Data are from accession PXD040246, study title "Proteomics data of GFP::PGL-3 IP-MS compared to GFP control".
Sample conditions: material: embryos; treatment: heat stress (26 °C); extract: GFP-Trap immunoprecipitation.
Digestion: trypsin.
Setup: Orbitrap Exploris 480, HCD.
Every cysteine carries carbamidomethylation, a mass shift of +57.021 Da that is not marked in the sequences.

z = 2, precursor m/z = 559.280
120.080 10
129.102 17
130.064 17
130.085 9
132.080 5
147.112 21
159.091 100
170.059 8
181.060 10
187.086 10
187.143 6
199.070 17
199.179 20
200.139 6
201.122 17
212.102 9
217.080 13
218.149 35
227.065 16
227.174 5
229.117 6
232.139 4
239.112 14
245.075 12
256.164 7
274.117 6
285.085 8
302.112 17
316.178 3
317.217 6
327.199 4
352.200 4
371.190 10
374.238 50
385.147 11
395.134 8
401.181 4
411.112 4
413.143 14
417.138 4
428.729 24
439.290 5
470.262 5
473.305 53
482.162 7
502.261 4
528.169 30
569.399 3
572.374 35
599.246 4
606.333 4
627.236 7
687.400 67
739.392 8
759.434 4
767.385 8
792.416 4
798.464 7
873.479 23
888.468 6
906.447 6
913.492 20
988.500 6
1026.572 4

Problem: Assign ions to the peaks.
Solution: y1 (147.11), y2 (218.15), y3 (317.22), y4 (374.24), y5 (473.31), y6 (572.37), y7 (687.40), y8 (873.48), y9 (988.50), b2 (245.08), y1-H2O (129.10), y1-NH3 (130.09), y2-H2O (200.14), y2-NH3 (201.12), y8-NH3^2+ (428.73), b2-H2O (227.07), b3-H2O (413.14), b4-H2O (528.17), b5-H2O (627.24), a2 (217.08), internal-VVG (256.16), internal-DW-CO (274.12), internal-DW (302.11), internal-VGVA (327.20), internal-DVVG (371.19), internal-WDV (401.18), internal-DWD (417.14), imm. W (159.09)

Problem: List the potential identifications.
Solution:
1. EDWDVVGVAK (confidence 99%)

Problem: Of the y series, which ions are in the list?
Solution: y1, y2, y3, y4, y5, y6, y7, y8 and y9.

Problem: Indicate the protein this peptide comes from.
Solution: Guanyl-specific ribonuclease pgl-1 (pgl-1, Q9TZQ3), residues 327 to 336.